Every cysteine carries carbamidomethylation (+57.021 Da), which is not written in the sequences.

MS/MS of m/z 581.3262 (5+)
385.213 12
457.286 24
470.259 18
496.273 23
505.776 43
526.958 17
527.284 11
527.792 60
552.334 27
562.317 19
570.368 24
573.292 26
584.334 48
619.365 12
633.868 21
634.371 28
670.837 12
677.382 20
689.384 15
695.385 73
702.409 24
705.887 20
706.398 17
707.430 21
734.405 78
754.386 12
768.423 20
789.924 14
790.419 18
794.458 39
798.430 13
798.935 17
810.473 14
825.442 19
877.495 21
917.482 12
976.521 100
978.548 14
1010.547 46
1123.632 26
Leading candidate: IEAAKPTIDAILAQGGSVILM[Oxidation]SHLGRPK
Chance of being right: 99%
Formula: C128H220N36O38S
Bonds covered: 14 of 27
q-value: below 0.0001
From protein: Phosphoglycerate kinase (pgk, A0A444VWL8)
Marked peaks:
- 457.286: y4
- 470.259: b9^2
- 496.273: b5-NH3
- 505.776: b10^2
- 527.792: y9^2
- 552.334: y10-CH4SO^2
- 562.317: b11^2
- 570.368: y5
- 584.334: y10^2
- 633.868: y11^2
- 634.371: y11^2 isotope
- 677.382: y12^2
- 702.409: y14-CH4SO^2
- 705.887: y13^2
- 707.430: y6
- 734.405: y14^2
- 789.924: y15-NH3^2
- 790.419: y15-NH3^2 isotope
- 794.458: y7
- 798.430: y15^2
- 798.935: y15^2 isotope
- 825.442: y16-NH3^2
- 877.495: y8-CH4SO
- 1010.547: b10
- 1123.632: b11

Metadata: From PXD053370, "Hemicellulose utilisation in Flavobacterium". Sample species: Flavobacterium sp. F52. Recorded for this sample: strain: DSM2064 (UW101); material: whole cells; medium: minimal A medium with glucose. The digest was prepared with trypsin. MS used: Orbitrap Fusion.